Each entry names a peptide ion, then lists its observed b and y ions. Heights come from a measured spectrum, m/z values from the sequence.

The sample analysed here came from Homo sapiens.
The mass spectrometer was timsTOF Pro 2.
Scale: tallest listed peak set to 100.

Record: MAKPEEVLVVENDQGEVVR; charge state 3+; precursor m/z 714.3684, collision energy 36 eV
274.187 37 y2
331.180 35 b3
343.663 22 b6^2
373.256 57 y3
393.197 44 b7^2
449.739 20 b8^2
499.273 32 b9^2
502.298 43 y4
523.249 39 y9^2
557.275 34 b5
559.320 86 y5
572.783 30 y10^2
622.318 37 y11^2
670.350 26 b12^2
686.318 16 b6
687.378 81 y6
785.386 26 b7
802.405 28 y7
898.470 17 b8
916.448 100 y8
997.539 37 b9
1045.491 59 y9
1096.607 38 b10
1144.559 44 y10
1225.650 22 b11
1243.628 28 y11

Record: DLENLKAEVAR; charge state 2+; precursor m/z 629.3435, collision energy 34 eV
472.204 11 b4
474.267 56 y4
545.304 59 y5
673.399 12 y6
786.483 100 y7
900.526 51 y8
1029.569 34 y9

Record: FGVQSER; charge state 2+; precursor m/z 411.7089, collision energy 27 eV
304.166 16 b3
391.194 26 y3
519.252 67 y4
519.256 78 b5
618.321 27 y5
675.342 100 y6

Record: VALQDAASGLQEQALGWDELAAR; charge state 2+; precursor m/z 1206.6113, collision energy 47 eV
317.193 16 y3
412.255 26 b4
527.282 24 b5
559.320 48 y5
598.320 41 b6
669.357 52 b7
674.347 58 y6
756.389 30 b8
813.410 14 b9
917.448 76 y8
926.494 42 b10
1030.532 58 y9
1054.553 24 b11
1101.569 76 y10
1183.595 11 b12
1229.627 100 y11
1311.654 14 b13
1358.670 22 y12
1382.691 11 b14
1486.729 66 y13
1495.775 26 b15
1552.797 12 b16
1599.812 33 y14
1656.834 32 y15

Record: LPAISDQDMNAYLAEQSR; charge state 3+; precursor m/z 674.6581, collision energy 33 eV
390.210 47 y3
519.252 30 y4
590.289 92 y5
597.324 13 b6
703.373 100 y6
840.410 32 b8
866.437 25 y7
971.450 6 b9
1051.517 23 y9
1156.530 28 b11

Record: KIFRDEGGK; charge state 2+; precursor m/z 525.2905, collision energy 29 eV
204.134 61 y2
242.186 22 b2
261.156 35 y3
389.255 12 b3
390.198 43 y4
505.225 26 y5
545.356 41 b4
660.383 83 b5
661.326 27 y6
789.425 22 b6
808.395 66 y7
846.447 28 b7
903.468 13 b8
921.479 100 y8

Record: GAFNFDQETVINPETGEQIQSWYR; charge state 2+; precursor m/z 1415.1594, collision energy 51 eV
524.262 100 y3
611.294 80 y4
909.374 18 b8
1010.421 86 b9
1109.490 71 b10
1109.537 93 y8
1166.559 20 y9
1222.574 41 b11
1336.617 43 b12
1493.702 45 y12
1562.712 36 b14
1607.745 18 y13

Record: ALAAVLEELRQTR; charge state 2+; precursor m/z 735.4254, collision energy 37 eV
256.166 100 b3
327.203 100 b4
404.225 30 y3
426.271 49 b5
539.355 70 b6
668.398 45 b7
673.410 53 y5
931.496 81 y7
1044.580 77 y8
1066.625 25 b10
1143.648 83 y9

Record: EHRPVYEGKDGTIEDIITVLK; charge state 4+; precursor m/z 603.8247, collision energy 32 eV
260.197 100 y2
359.265 44 y3
423.210 29 b3
460.313 95 y4
484.733 64 b8^2
548.780 43 b9^2
573.397 14 y5
619.331 48 b5
634.805 78 b11^2
686.481 88 y6
782.394 39 b6
801.508 39 y7
863.905 47 b15^2
968.458 68 b8
1096.553 31 b9

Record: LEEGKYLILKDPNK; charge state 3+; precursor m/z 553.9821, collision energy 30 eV
261.156 29 y2
358.208 29 y3
417.224 100 b7^2
473.235 26 y4
601.330 78 y5
714.414 59 y6
720.356 31 b6
827.499 77 y7
833.440 11 b7
940.583 61 y8
946.524 11 b8

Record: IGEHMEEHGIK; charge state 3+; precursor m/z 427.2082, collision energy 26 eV
260.197 7 y2
317.218 48 y3
437.214 21 b4
454.277 66 y4
490.735 87 y8^2
510.714 18 b9^2
555.256 6 y9^2
567.256 19 b10^2
568.255 5 b5
583.320 60 y5
583.767 100 y10^2
697.297 33 b6
712.362 72 y6
826.340 26 b7
843.403 70 y7
963.399 18 b8
980.462 42 y8
1020.420 12 b9